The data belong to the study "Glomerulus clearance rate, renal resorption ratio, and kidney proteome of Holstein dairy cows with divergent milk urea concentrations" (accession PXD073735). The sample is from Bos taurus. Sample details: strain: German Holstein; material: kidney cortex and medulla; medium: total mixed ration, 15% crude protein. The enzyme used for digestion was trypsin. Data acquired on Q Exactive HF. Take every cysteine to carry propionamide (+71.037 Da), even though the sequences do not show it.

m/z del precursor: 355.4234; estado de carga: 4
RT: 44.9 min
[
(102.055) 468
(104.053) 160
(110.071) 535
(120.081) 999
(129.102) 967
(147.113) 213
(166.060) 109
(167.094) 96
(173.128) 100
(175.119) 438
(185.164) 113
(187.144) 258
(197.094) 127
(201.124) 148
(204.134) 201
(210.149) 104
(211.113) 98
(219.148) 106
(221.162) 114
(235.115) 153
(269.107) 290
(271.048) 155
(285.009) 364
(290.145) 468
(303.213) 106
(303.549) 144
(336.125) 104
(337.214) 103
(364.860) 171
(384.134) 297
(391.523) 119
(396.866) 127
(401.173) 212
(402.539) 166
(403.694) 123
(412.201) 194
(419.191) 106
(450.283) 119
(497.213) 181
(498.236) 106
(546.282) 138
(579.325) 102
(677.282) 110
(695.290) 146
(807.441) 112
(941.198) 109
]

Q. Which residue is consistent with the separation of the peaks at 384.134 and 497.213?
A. The peaks are 113.079 apart, matching leucine or isoleucine (L/I) with residue mass 113.084.

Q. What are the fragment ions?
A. y_1 +R = 175.119; y_2 +D = 290.145; y_3 +E = 419.191; y_5 +EF = 695.290; y_6(2+) +K = 412.201; b_2 +MH = 269.107; b_3 +D = 384.134; b_4 +I = 497.213; y_3-H2O = 401.173; y_5-H2O = 677.282; y_6-NH3(2+) = 403.694; immonium E = 102.055; immonium M = 104.053; immonium H = 110.071; immonium F = 120.081

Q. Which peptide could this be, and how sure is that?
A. MHDIVKEFEDR (confidence 0.99)

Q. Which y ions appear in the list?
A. y1, y2, y3, y5 and y6.

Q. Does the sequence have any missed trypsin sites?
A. Yes, 1: after K6.

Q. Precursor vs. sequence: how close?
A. Using the theoretical m/z of 355.4238, one obtains an error of -1.1 ppm.

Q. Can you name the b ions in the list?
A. b2, b3 and b4.